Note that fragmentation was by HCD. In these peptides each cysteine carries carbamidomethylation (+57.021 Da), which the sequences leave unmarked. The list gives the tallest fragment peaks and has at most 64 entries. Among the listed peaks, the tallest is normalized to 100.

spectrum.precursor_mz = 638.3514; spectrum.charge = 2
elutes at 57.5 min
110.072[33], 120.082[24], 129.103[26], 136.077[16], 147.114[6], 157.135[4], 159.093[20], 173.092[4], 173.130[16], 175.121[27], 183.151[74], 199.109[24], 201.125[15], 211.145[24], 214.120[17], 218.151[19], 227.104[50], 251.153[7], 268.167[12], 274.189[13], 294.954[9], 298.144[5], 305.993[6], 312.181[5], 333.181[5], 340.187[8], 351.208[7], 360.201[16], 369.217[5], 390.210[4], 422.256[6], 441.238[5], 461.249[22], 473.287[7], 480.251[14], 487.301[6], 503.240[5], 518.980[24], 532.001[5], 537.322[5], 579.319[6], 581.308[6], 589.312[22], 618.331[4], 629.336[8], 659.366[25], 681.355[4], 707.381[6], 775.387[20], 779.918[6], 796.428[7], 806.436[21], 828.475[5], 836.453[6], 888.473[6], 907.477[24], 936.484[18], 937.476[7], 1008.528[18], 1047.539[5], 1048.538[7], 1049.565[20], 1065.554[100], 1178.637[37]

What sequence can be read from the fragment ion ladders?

The 2+ precursor ion, m/z 638.3514, has neutral mass 1274.688 Da.

y series, C-terminal residue first, counted from water plus a proton (19.018):
y1 175.121: +156.103 = R
y3 360.201: +185.080 = a gap that fits A + N, or G + Q (order open)
y4 473.287: +113.086 = L/I
y5 659.366: +186.079 = W
y6 806.436: +147.070 = F
y7 907.477: +101.041 = T
y8 1008.528: +101.051 = T
y9 1065.554: +57.026 = G
y10 1178.637: +113.083 = L/I
Step from the last y ion to MH+: 97.06 = P

b ladder (N-terminus first), start = proton (1.007):
b2 211.145: +210.138 = a gap that fits L/I + P (order open)
b3 268.167: +57.022 = G
b4 369.217: +101.050 = T

Combined: PLGTTFWL{185.080}R. These steps give only the mass of each gap. L is written for L/I.

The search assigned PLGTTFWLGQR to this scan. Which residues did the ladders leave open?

185.080 = GQ (calculated 185.080)
Calculated mass 1274.677 Da; observed 1274.688 Da.

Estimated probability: 99%
Interpreted peaks:
175.121: y1
360.201: y3
473.287: y4
659.366: y5
806.436: y6
907.477: y7
1008.528: y8
1065.554: y9
1178.637: y10
211.145: b2
268.167: b3
369.217: b4
1047.539: y9-H2O
1048.538: y9-NH3
581.308: y10-NH3++
351.208: b4-H2O
183.151: a2
120.082: immonium F
159.093: immonium W